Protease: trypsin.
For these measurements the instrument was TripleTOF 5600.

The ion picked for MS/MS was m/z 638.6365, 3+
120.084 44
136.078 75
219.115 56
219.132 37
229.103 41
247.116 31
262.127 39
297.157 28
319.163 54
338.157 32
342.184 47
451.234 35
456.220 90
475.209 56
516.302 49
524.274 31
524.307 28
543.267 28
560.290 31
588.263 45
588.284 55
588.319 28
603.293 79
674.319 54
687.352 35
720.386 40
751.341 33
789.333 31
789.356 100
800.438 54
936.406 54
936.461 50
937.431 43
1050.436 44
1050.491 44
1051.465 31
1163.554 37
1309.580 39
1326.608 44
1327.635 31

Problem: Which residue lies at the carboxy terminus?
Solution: Lysine (K)

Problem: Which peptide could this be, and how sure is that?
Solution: M[+15.9949]VNNIYLNFDAFHGDK
Probability correct: 99%
Next best: n/a

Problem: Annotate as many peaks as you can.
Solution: 319.163 y3, 456.220 y4, 603.293 y5, 674.319 y6, 789.356 y7, 936.406 y8, 1050.491 y9, 1163.554 y10, 1326.608 y11, 247.116 b2, 475.209 b4, 588.284 b5, 751.341 b6, 1309.580 y11-NH3, 229.103 b2-H2O, 297.157 b3-CH4SO, 687.352 b6-CH4SO, 800.438 b7-CH4SO, 219.115 a2, 560.290 a5, 342.184 int. NNI, 120.084 imm F, 136.078 imm Y

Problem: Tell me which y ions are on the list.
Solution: y3, y4, y5, y6, y7, y8, y9, y10 and y11.

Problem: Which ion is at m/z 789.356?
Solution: The peak at m/z 789.356 is y7: the last 7 residues (DAFHGDK), charge 1+.

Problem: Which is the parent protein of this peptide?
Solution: Ricin B-like lectin R40C1 (R40C1_1, A0A317YG24, Zea mays), residues 333 to 348; number of other genes with the same peptide: 8.